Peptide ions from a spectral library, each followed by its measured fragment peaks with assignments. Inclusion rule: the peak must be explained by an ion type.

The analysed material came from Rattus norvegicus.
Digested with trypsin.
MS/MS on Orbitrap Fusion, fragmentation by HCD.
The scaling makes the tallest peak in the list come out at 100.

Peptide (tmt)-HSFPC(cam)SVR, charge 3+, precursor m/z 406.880
230.170 : 100% [tag ion]
120.081 : 95% [immonium F]
367.230 : 71% [b1]
618.303 : 60% [y5]
521.250 : 54% [y4]
454.262 : 49% [b2]
175.119 : 43% [y1]
184.118 : 25% [b1(2+)]
436.251 : 25% [b2-H2O]
339.235 : 23% [a1]
361.220 : 23% [y3]
426.267 : 22% [a2]
258.091 : 17% [internal PC(cam)]
158.092 : 14% [y1-NH3]
230.096 : 12% [internal PC(cam)-CO]
227.634 : 11% [b2(2+)]
345.123 : 10% [internal PC(cam)S]
504.224 : 10% [y4-NH3]
309.655 : 10% [y5(2+)]
573.335 : 9% [a3]
218.629 : 8% [b2-H2O(2+)]
601.276 : 7% [y5-NH3]
248.070 : 7% [internal C(cam)S]
257.161 : 7% [y2-NH3]
327.112 : 6% [internal PC(cam)S-H2O]
274.187 : 6% [y2]
601.331 : 5% [b3]
How sure: confident